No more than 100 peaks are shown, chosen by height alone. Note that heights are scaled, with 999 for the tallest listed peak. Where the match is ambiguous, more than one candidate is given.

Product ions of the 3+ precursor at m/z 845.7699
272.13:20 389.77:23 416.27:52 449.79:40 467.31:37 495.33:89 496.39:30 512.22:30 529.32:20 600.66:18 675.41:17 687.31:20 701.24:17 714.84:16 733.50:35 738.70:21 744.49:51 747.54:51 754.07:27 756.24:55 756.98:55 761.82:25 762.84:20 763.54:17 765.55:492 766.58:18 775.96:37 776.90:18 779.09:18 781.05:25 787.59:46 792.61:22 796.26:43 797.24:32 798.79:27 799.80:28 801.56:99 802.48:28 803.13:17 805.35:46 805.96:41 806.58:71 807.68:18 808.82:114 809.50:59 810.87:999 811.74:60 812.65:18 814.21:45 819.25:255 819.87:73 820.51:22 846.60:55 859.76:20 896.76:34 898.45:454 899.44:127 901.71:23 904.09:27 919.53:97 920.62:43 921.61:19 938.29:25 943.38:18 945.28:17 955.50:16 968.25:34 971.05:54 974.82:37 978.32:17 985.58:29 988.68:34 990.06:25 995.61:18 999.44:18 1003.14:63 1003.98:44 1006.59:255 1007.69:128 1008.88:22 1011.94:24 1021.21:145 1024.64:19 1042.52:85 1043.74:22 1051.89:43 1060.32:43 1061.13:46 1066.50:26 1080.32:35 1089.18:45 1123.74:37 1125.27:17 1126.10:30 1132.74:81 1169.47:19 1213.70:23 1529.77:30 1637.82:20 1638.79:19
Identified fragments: 416.27: y_4 | 529.32: y_5 | 687.31: y_7 | 744.49: y_8 | 801.56: y_9 | 898.45: y_10 | 449.79: y_10++ | 985.58: y_11 | 1042.52: y_12 | 1529.77: y_16 | 765.55: y_16++ | 808.82: y_17++ | 1021.21: y_21++ | 1126.10: y_23++ | 495.33: b_4 | 806.58: b_7 | 919.53: b_8 | 1006.59: b_9 | 747.54: b_13++ | 775.96: b_14++ | 1637.82: b_15 | 819.25: b_15++ | 1089.18: b_22++ | 1132.74: b_23++ | 988.68: b_9-H2O | 1213.70: b_11-H2O | 467.31: a_4 | 810.87: b_15-H2O++ or b_15-NH3++ | 496.39: b_4 isotope | 802.48: y_9 isotope | 807.68: b_7 isotope | 899.44: y_10 isotope | 920.62: b_8 isotope | 1007.69: b_9 isotope | 1638.79: b_15 isotope
Possible sequences:
1. RQPIPTLLSPQDM[+15.9949]GSPGGSALGSPR (0.99)
PTMs: oxidation on M13 | Chemical formula: C107H179N33O36S | Matched intensity: 68% | Bonds covered: 15 of 24 | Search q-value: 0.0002 | Species: Mus musculus | Precursor neutral mass: 2534.288 Da

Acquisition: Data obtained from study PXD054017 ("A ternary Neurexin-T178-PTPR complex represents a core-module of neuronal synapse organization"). Species listed for the study: Mus musculus and Rattus norvegicus. Conditions of this sample: material: brain membrane fraction; treatment: affinity purification with anti-NRX1A; method: Orbitrap Elite, CID top10. The protein sample was treated with trypsin for digestion. Note that fragmentation was by CID. MS2 resolution: low (0.5 m/z tolerance).